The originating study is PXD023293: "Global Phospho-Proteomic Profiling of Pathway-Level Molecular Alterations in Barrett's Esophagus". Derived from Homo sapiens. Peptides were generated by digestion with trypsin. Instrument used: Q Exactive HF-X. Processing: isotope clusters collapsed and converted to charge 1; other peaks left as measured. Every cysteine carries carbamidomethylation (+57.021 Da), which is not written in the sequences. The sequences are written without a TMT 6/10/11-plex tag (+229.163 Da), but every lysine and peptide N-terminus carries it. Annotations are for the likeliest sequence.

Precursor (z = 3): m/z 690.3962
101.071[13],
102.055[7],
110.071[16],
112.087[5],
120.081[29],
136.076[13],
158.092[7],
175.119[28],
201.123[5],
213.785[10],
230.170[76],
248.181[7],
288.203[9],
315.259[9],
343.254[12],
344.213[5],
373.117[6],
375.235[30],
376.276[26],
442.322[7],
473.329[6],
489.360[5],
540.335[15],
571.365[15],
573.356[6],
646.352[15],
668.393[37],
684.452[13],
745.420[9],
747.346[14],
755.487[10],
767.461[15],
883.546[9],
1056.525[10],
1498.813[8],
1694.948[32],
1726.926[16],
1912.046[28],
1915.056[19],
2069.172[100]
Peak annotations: 175.119 = y(1)+ +R, 375.235 = y(3)+ +IS, 747.346 = y(6)+ +PCD, 1498.813 = y(13)+, 1726.926 = y(15)+ +VE, 343.254 = b(1)+ +I, 442.322 = b(2)+ +V, 571.365 = b(3)+ +E, 684.452 = b(4)+ +L, 755.487 = b(5)+ +A, 883.546 = b(6)+ +Q, 1694.948 = b(13)+, 158.092 = y(1)-NH3+, 1056.525 = y(9)-NH3+, 315.259 = a(1)+, 2069.172 = prec+, 373.117 = int(PCD), 101.071 = imm(Q), 102.055 = imm(E), 112.087 = imm(R-NH3), 230.170 = cleaved tag
Best candidate: IVELAQLGIRPCDISR (very high)
Monoisotopic mass: 2068.1666 Da
Share of listed intensity explained: 61%
Cleavages seen: 9 of 15
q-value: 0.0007
Neutral mass: 2068.167 Da